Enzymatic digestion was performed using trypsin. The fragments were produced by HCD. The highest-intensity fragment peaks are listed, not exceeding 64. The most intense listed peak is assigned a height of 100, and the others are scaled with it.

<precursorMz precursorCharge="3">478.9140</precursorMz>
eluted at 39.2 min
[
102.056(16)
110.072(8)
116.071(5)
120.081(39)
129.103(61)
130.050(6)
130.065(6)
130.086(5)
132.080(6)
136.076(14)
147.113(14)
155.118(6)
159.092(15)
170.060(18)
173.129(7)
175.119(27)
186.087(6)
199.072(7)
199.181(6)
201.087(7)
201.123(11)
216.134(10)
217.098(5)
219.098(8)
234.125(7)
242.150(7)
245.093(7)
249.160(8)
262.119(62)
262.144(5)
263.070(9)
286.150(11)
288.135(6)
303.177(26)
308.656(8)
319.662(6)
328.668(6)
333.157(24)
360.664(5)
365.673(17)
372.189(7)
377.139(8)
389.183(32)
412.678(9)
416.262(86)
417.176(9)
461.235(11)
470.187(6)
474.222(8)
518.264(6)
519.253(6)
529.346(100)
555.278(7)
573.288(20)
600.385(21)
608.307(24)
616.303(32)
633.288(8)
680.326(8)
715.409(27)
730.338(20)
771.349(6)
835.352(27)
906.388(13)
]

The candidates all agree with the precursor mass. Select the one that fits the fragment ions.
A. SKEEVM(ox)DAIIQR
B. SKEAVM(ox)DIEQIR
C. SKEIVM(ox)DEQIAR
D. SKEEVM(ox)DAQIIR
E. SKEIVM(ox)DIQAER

Option A.

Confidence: almost certain
Peak labels: y1 +R (175.119) | y2 +Q (303.177) | y3 +I (416.262) | y4 +I (529.346) | y5 +A (600.385) | y6 +D (715.409) | b2 +SK (216.134) | b4 +EE (474.222) | b5 +V (573.288) | b6²⁺ +M(ox) (360.664) | b7 +D (835.352) | b8 +A (906.388) | y2-NH3 (286.150) | b5-H2O (555.278) | b7-CH4SO (771.349) | imm E (102.056)